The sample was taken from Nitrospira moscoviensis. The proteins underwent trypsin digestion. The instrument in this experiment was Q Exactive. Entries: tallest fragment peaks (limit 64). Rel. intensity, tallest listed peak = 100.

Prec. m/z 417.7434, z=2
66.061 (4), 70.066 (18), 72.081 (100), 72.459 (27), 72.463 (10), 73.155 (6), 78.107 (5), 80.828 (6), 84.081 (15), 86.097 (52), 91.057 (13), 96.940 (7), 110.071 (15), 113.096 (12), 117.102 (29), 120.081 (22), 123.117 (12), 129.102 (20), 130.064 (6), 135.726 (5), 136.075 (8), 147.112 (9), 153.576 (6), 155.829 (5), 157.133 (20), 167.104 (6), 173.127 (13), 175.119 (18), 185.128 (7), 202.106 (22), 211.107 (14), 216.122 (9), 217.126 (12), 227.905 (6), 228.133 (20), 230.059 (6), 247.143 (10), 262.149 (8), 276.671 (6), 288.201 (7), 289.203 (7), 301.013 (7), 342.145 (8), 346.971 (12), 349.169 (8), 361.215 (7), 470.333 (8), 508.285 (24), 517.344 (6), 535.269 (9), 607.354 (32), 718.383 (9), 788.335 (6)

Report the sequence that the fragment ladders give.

The neutral mass is 833.472 Da for the 2+ precursor at m/z 417.7434.

Reading from the C-terminal end, the y series starts at water plus a proton (19.018):
y1 175.119: +156.101 = R
y2 262.149: +87.030 = S
y3 361.215: +99.066 = V
y4 508.285: +147.070 = F
y5 607.354: +99.069 = V
From the last y ion to the whole peptide (MH+): 227.13 = possibly A + R, or L/I + N, or Q + V

Reading, N- to C-terminus: [227.13]VFVSR (unresolved stretches are given as masses).

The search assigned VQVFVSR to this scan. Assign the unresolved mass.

227.13: VQ, 227.127 by calculation
Peptide mass: 833.476 Da (calculated).

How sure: high, 99%
Marked peaks: y1 +R = 175.12; y2 +S = 262.15; y3 +V = 361.22; y4 +F = 508.29; y5 +V = 607.35; b2 +VQ = 228.13; y6-NH3 = 718.38; b2-NH3 = 211.11; immonium V = 72.08; immonium F = 120.08